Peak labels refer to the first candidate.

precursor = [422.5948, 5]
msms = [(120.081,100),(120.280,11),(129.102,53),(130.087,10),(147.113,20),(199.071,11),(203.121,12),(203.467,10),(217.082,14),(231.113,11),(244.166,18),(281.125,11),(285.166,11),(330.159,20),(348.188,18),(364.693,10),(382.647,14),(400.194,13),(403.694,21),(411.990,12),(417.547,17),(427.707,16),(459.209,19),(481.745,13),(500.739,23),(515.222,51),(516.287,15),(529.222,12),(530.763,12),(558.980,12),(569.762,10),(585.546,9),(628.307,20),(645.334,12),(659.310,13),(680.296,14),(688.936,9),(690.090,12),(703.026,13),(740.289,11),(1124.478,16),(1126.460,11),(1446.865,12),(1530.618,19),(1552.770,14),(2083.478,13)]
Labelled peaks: 147.113 -> y1 +K; 348.188 -> y3 +SN; 659.310 -> y6 +SSH; 330.159 -> y6++; 403.694 -> y7++ +F; 285.166 -> b2 +RQ; 400.194 -> b3 +D; 515.222 -> b4 +D; 628.307 -> b5 +I; 500.739 -> b8++ +KDE; 129.102 -> y1-H2O; 130.087 -> y1-NH3; 459.209 -> y8-H2O++; 427.707 -> b7-NH3++; 199.071 -> ES-H2O internal; 217.082 -> ES internal; 120.081 -> imm. F
Ranking:
#1 RQDDIKDESSEFSSHSNK | 99%
Chemical formula: C85H133N27O36
Calculated mass: 2107.9407 Da
Error: -1.4 ppm
Explained intensity: 55%
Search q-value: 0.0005
Measured neutral mass: 2107.938 Da

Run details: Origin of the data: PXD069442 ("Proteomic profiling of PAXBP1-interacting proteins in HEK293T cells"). The origin of the sample is Homo sapiens. Conditions of this sample: strain: HEK293T; material: cells; extract: in-gel tryptic digest of gel slices. The protein sample was treated with trypsin for digestion. Precursors were fragmented using HCD; instrument: Orbitrap Fusion.